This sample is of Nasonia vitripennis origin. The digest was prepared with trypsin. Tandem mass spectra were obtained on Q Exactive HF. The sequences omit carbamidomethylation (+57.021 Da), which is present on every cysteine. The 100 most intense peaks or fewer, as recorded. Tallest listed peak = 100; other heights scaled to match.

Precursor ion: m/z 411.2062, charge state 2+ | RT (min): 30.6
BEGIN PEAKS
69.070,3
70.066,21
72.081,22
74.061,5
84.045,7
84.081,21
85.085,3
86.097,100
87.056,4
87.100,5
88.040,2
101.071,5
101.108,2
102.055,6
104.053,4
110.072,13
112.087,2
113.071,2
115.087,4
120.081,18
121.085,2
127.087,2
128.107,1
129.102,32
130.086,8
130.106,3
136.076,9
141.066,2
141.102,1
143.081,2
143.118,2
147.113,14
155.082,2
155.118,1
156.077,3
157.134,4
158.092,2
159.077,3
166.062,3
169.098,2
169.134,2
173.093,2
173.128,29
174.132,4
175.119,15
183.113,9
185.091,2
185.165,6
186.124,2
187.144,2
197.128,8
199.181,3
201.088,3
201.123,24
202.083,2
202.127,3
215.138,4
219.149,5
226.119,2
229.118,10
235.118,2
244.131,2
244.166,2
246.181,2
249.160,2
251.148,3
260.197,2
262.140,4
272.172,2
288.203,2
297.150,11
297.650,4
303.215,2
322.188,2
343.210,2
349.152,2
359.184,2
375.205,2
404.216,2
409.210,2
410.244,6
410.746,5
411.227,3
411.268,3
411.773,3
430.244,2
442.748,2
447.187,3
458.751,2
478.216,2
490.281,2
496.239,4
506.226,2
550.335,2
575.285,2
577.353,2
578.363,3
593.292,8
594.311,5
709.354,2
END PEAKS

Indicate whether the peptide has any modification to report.
No, none to report.

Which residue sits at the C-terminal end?
K, lysine.

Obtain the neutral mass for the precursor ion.
Computed: 820.398 Da. Method: (m/z − 1.00728) × 2.

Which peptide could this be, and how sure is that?
LDPSFDK [very likely]

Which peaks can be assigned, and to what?
147.113 y1 +K
262.140 y2 +D
409.210 y3 +F
496.239 y4 +S
593.292 y5 +P
297.150 y5^2
229.118 b2 +LD
129.102 y1-18
130.086 y1-17
244.131 y2-18
575.285 y5-18
201.123 a2
185.091 int. PS
447.187 int. DPSF
70.066 P immonium
84.081 K-17 immonium
86.097 L/I immonium
88.040 D immonium
101.108 K immonium
120.081 F immonium
85.085 K-17 immonium+i
87.100 L/I immonium+i
121.085 F immonium+i
130.106 y1-18+i
202.127 a2+i
297.650 y5^2+i